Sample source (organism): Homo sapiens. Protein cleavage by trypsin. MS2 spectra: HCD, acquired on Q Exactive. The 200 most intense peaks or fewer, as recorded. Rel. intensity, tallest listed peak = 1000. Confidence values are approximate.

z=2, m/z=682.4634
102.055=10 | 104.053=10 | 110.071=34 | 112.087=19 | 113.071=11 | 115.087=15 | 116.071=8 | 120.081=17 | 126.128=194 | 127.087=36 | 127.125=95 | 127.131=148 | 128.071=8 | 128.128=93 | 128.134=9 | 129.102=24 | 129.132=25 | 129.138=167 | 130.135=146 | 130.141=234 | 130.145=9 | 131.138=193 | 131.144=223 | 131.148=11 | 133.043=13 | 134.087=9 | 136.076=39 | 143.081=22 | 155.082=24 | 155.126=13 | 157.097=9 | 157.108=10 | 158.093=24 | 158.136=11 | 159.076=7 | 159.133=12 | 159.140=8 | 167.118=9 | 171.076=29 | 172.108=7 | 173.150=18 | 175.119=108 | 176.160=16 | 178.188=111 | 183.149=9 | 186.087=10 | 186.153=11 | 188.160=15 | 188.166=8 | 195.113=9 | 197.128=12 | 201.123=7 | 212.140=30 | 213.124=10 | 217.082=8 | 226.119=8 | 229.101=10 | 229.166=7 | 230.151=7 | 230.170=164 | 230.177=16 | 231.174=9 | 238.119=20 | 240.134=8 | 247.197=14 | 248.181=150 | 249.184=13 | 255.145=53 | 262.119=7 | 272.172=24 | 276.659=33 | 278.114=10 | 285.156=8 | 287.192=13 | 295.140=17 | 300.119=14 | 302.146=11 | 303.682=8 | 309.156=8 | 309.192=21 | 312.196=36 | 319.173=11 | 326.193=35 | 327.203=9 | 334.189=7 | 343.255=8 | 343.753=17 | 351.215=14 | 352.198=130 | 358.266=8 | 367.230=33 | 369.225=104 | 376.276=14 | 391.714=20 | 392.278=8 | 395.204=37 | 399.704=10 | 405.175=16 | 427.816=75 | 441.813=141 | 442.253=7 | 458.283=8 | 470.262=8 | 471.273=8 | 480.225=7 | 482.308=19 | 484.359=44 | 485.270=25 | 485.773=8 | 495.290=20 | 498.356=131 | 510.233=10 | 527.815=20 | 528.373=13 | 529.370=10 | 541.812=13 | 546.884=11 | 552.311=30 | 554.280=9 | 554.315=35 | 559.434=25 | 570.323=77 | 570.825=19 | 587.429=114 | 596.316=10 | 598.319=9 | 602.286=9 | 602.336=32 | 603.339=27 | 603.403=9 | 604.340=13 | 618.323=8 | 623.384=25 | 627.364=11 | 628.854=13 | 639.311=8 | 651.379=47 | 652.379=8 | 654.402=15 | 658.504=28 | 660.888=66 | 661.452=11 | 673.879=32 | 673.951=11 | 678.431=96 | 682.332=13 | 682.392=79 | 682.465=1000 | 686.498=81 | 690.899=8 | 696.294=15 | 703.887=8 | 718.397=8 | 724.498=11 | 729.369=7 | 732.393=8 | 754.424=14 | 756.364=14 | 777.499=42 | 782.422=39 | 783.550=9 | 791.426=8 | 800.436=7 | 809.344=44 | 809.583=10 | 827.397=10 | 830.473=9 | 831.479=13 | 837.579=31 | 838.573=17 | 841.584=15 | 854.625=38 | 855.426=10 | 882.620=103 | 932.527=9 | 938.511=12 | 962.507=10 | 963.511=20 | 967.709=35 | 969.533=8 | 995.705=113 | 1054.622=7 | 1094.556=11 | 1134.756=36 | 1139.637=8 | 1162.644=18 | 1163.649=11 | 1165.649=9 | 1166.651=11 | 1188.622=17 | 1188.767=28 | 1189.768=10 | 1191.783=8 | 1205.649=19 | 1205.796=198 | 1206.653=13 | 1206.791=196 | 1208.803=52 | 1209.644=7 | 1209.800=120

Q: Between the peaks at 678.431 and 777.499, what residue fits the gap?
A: The gap equals 99.068 and corresponds to valine (V), which has a residue mass of 99.068.

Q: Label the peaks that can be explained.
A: 175.12 is y1 +R | 272.17 is y2 +P | 369.23 is y3 +P | 482.31 is y4 +I | 678.43 is y6 +PV | 777.50 is y7 +V | 587.43 is b1 +[TMT6plex]-K[TMT6plex] | 686.50 is b2 +V | 783.55 is b3 +P | 882.62 is b4 +V | 441.81 is b4^2 | 995.71 is b5 +I | 498.36 is b5^2 | 546.88 is b6^2 +P | 157.11 is y1-H2O | 158.09 is y1-NH3 | 255.15 is y2-NH3 | 351.22 is y3-H2O | 352.20 is y3-NH3 | 559.43 is a1 | 658.50 is a2 | 854.63 is a4 | 967.71 is a5 | 673.95 is p-NH3^2 | 682.47 is p^2 | 112.09 is imm(R-NH3) | 230.17 is tag ion | 126.13 is tag reporter | 127.13 is tag reporter | 127.13 is tag reporter | 128.13 is tag reporter | 128.13 is tag reporter | 129.13 is tag reporter | 129.14 is tag reporter | 130.14 is tag reporter | 130.14 is tag reporter | 130.15 is tag reporter | 131.14 is tag reporter | 131.14 is tag reporter | 131.15 is tag reporter | 231.17 is tag ion M+1

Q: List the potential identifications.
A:
1) [TMT6plex]-K[TMT6plex]VPVIPPR | confident

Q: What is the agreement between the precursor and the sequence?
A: The deviation from the calculated m/z of 682.4631 is +0.4 ppm.

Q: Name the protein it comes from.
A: Prolargin (PRELP, P51888), residues 96 to 103.

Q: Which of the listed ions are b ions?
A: b1, b2, b3, b4, b5 and b6.